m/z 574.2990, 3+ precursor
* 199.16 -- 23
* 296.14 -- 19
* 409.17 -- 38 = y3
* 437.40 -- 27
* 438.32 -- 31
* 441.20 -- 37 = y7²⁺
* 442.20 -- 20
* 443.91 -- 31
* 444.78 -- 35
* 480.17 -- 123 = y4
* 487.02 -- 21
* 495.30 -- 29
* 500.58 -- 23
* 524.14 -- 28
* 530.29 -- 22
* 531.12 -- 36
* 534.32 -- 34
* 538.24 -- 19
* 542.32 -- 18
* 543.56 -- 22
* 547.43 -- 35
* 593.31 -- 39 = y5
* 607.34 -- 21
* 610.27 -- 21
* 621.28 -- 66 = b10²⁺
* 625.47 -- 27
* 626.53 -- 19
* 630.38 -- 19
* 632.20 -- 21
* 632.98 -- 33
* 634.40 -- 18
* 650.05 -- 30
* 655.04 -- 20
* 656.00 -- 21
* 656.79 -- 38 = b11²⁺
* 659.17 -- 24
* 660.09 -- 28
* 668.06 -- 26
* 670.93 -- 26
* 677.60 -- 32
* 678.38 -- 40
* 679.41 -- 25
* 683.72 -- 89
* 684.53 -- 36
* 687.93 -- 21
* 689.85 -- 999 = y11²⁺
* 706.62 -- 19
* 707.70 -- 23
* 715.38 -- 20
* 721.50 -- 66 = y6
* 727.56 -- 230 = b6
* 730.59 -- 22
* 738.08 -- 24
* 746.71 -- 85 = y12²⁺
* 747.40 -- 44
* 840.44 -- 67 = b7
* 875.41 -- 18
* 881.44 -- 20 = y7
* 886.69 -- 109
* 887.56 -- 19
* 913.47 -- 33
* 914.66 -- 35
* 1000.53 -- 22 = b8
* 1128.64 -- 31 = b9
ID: (+27.99)-VTNRDIIC(+57.02)QIAYAR
Certainty: likely
Also possible: VT(+27.99)NRDIIC(+57.02)QIAYAR [long shot]
Localization is not certain.

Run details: The study covers Mus musculus and Rattus norvegicus. The sample: material: brain membrane fraction; treatment: affinity purification with anti-GBRG2; method: Orbitrap Elite, CID top10. Protease used: trypsin. Fragmentation | CID. Fragment tolerance: 0.5 m/z.